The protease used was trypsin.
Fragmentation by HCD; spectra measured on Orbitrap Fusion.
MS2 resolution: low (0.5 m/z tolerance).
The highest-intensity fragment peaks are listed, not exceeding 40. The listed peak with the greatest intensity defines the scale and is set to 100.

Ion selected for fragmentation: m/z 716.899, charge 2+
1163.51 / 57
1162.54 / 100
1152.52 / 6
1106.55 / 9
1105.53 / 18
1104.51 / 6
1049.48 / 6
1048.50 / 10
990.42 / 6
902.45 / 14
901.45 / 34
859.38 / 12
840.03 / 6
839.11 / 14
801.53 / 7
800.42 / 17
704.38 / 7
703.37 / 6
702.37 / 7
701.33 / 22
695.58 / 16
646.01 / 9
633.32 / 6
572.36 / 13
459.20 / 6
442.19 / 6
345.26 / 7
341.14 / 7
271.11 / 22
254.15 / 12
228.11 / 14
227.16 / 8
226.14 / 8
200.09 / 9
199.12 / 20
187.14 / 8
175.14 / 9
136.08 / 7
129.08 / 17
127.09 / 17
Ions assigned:
175.14 → y1
345.26 → y3
459.20 → y4
572.36 → y5
701.33 → y6
800.42 → y7
901.45 → y8
1048.50 → y9
1105.53 → y10
1162.54 → y11
271.11 → b2
633.32 → b6
254.15 → b2-17
704.38 → a7
702.37 → y6 isotope
801.53 → y7 isotope
902.45 → y8 isotope
1049.48 → y9 isotope
1106.55 → y10 isotope
1163.51 → y11 isotope
Candidate: VK[Carbamyl]GGFTVELNGIR
Certainty: 0.45
Also possible: [Carbamyl]-VKGGFTVELNGIR (0.45)
Positional isomers that this scan does not fully resolve.